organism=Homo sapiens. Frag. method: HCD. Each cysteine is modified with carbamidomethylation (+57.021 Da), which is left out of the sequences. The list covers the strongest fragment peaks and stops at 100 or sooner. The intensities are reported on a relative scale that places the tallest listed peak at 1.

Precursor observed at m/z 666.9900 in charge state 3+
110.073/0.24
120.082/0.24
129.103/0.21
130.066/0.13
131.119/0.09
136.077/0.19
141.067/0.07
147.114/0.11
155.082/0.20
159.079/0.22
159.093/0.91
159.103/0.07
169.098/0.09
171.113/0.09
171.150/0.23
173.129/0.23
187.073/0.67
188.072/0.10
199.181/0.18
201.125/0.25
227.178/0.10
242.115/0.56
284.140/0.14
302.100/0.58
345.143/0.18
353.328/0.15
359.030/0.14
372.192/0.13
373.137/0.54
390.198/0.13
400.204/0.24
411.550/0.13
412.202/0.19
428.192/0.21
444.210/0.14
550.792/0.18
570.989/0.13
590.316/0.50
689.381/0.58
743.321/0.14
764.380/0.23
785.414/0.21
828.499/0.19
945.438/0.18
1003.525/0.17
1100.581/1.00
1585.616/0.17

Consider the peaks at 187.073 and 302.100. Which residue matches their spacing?
The separation is 115.027, consistent with aspartate (D) at residue mass 115.027.

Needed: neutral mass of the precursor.
Neutral mass: 1997.948 Da; formula: (m/z − 1.00728) × 3.

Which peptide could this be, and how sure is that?
GEDAVPGSWPWQVSLQDK (90%)

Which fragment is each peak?
129.103 [y1-H2O], 147.114 [y1], 155.082 [PG internal], 159.079 [a2], 159.093 [Imm-W], 171.113 [AV internal], 173.129 [SL-CO internal], 187.073 [b2], 201.125 [SL internal], 242.115 [PGS internal], 284.140 [WP internal], 302.100 [b3], 345.143 [a4], 372.192 [y3-H2O], 373.137 [b4], 390.198 [y3], 412.202 [PWQ internal], 428.192 [PGSW internal], 444.210 [SLQD internal], 550.792 [y9²⁺], 590.316 [y5], 689.381 [y6], 764.380 [y13²⁺], 1003.525 [y8], 1100.581 [y9]

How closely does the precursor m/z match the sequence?
Calculated m/z 666.9900 implies an error of -0.1 ppm.